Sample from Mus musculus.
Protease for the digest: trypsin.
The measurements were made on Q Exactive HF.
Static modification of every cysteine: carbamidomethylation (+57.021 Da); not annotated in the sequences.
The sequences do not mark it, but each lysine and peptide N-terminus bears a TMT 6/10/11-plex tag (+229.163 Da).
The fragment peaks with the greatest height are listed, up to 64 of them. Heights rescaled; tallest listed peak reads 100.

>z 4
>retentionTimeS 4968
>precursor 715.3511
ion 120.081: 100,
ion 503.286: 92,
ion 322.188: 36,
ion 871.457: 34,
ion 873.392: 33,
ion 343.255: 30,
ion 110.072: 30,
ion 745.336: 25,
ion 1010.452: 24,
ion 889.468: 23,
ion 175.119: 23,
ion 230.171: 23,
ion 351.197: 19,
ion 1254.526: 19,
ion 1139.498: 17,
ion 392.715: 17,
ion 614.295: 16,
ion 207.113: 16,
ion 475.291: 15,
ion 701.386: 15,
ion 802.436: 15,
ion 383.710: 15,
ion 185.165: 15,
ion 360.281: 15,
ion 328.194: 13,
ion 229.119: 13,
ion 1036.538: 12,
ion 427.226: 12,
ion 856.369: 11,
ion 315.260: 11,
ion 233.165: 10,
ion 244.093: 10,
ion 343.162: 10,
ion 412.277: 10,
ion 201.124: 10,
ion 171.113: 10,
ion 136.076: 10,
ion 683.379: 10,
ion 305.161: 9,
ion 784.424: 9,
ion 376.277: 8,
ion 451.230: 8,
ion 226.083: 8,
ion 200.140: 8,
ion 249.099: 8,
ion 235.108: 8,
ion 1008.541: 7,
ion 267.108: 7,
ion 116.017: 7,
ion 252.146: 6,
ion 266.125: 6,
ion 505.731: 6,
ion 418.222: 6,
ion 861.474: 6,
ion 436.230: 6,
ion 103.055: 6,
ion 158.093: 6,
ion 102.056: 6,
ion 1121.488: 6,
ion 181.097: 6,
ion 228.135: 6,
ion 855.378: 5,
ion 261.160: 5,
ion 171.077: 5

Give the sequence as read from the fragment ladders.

The precursor at m/z 715.3511, charge 4+, has a neutral mass of 2857.375 Da.

The y series is read from the C-terminus and starts from water plus a proton (19.018):
y1 175.119: +156.101 = R
y2 322.188: +147.069 = F
y3 451.230: +129.042 = E
y4 614.295: +163.065 = Y
y5 745.336: +131.041 = M
y6 873.392: +128.056 = Q
y7 1010.452: +137.060 = H
y8 1139.498: +129.046 = E
y9 1254.526: +115.028 = D
Taking the last y ion from MH+ leaves 1603.86 = a stretch that the mass alone does not identify

Reading the b ions from the N-terminus, with a proton (1.007) as the start:
b1 343.255: +342.248 = L/I with the terminal +229.16
b2 503.286: +160.031 = C(+57.02)
b4 701.386: +198.100 = possibly P + T (order not shown)
b5 802.436: +101.050 = T
b6 889.468: +87.032 = S
b7 1036.538: +147.070 = F

The complement of y 1254.526 lies 568.33 from b 1036.538: a stretch that the mass alone does not identify

Combined: LC<gap 198.100>TSF<gap 568.33>DEHQMYEFR. These steps give only the mass of each gap. I and L are not distinguished.

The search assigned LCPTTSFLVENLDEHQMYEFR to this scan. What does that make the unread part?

Gap 198.100 -> PT (198.100)
Gap 568.33 -> LVENL (568.322)
Whole peptide: calculated 2857.362 Da, measured 2857.375.

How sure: 0.99
Interpreted peaks: imm E 102.056 | imm H 110.072 | imm F 120.081 | imm Y 136.076 | y1-NH3 158.093 | y1 175.119 | internal NL-CO 200.140 | internal VE-CO 201.124 | internal SF-CO 207.113 | internal EN-H2O 226.083 | internal NL 228.135 | internal VE 229.119 | tag ion 230.171 | internal FL-CO 233.165 | internal SF 235.108 | internal EN 244.093 | internal EH-H2O 249.099 | internal FL 261.160 | internal HQ 266.125 | internal EH 267.108 | y2-NH3 305.161 | a1 315.260 | y2 322.188 | internal VEN 343.162 | b1 343.255 | y3 451.230 | a2 475.291 | b2 503.286 | y7^2 505.731 | y4 614.295 | b4-H2O 683.379 | b4 701.386 | y5 745.336 | b5-H2O 784.424 | b5 802.436 | y13^2 855.378 | y6-NH3 856.369 | a6 861.474 | b6-H2O 871.457 | y6 873.392 | b6 889.468 | a7 1008.541 | y7 1010.452 | b7 1036.538 | y8-H2O 1121.488 | y8 1139.498 | y9 1254.526